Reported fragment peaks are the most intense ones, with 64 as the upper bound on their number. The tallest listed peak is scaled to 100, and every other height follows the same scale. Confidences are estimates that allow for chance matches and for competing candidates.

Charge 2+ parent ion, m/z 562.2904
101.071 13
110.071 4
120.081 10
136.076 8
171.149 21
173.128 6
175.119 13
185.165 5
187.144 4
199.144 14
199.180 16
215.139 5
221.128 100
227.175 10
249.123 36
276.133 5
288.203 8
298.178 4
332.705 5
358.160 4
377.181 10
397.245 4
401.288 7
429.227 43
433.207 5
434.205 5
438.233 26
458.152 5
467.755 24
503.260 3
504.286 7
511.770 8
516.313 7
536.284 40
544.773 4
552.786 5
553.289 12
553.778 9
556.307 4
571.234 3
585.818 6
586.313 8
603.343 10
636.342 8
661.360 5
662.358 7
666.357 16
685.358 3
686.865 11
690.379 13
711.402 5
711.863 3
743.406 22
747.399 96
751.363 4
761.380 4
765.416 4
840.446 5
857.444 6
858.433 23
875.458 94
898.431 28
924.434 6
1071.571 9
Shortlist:
- TFQGSSDLIR (firm)
PTMs: none
Elemental formula: C48H78N14O17
Calculated mass: 1122.5669 Da
Mass error: -0.6 ppm
Cleavages seen: 9 of 9
Neutral mass: 1122.566 Da
Residues whose order the peaks leave open: none
Peak identities: imm. Q = 101.07; imm. F = 120.08; y1 = 175.12; internal LI-CO = 199.18; a2 = 221.13; internal LI = 227.18; b2 = 249.12; internal FQ = 276.13; y2 = 288.20; b3 = 377.18; y3 = 401.29; y8-H2O++ = 429.23; b4 = 434.21; y8++ = 438.23; y9++ = 511.77; y4 = 516.31; precursor-H2O++ = 553.29; precursor-NH3++ = 553.78; y5-NH3 = 586.31; y5 = 603.34; y6 = 690.38; y7 = 747.40; y8-H2O = 857.44; y8-NH3 = 858.43; y8 = 875.46

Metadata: Sample conditions: run type: standard. Fragmentation was done with HCD. Origin: chemical peptide synthesis.